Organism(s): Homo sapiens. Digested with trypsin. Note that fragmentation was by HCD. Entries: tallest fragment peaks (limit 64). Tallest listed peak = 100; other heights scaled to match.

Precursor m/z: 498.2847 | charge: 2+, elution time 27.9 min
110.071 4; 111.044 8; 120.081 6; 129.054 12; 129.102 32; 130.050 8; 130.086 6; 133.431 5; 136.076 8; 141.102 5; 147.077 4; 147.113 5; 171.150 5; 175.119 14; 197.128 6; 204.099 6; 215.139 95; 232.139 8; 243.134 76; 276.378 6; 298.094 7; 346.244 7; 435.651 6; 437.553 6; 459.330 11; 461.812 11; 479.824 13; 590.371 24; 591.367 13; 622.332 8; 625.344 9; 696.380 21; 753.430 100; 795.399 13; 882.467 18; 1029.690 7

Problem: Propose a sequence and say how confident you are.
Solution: IEYMIKAK
Probability correct: 0.99

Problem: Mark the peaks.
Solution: {"753.430": "y6", "215.139": "a2", "243.134": "b2", "129.102": "y1-H2O", "590.371": "y5", "882.467": "y7", "459.330": "y4", "136.076": "immonium Y", "346.244": "y3", "130.086": "y1-NH3", "147.113": "y1"}

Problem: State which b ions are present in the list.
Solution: b2.